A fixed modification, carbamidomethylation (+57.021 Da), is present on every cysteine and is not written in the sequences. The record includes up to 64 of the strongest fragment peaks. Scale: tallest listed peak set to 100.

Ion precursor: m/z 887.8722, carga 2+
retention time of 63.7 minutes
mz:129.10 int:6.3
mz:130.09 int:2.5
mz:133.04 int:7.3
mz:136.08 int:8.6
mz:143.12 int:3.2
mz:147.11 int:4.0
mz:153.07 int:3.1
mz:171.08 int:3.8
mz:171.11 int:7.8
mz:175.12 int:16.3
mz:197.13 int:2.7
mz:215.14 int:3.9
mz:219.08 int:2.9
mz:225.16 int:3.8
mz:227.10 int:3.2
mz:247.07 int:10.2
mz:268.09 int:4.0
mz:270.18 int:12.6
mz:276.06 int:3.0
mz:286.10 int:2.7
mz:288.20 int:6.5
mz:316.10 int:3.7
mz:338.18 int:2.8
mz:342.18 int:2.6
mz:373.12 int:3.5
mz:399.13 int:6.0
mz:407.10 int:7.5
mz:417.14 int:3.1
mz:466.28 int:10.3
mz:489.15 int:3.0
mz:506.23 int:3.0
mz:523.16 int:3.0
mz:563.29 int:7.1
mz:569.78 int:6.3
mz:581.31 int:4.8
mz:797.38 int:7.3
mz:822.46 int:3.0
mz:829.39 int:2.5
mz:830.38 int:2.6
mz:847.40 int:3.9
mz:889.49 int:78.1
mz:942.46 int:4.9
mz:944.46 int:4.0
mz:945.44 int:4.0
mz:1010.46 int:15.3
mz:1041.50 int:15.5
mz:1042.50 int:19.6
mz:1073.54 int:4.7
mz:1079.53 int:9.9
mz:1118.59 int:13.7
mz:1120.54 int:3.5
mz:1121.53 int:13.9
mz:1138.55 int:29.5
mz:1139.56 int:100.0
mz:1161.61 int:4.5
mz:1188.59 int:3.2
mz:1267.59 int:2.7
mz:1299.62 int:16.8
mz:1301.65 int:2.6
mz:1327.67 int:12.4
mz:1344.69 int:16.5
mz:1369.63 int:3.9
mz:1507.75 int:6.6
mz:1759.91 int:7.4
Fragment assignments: {"147.11": "y1 +K", "466.28": "y3 +RY", "581.31": "y4 +D", "797.38": "y6 +SE", "944.46": "y7 +F", "1041.50": "y8 +P", "1138.55": "y9 +P", "569.78": "y9^2", "1267.59": "y10 +E", "247.07": "b2 +MD", "407.10": "b3 +C", "129.10": "y1-H2O", "130.09": "y1-NH3", "563.29": "y4-H2O", "1120.54": "y9-H2O", "1121.53": "y9-NH3", "219.08": "a2", "342.18": "internal PPF", "133.04": "imm. C(cam)", "136.08": "imm. Y", "1042.50": "y8 iso1"}
Assignment: MDCTEPPFSEDRYK
Match confidence: 99%
Modified residues: only the fixed ones
Molecular formula: C75H111N19O27S2
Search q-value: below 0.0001
Order taken from the database: M1-D2, S9-E10, R12-Y13

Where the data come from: The biological material was derived from Schistosoma mansoni. The digest was prepared with trypsin.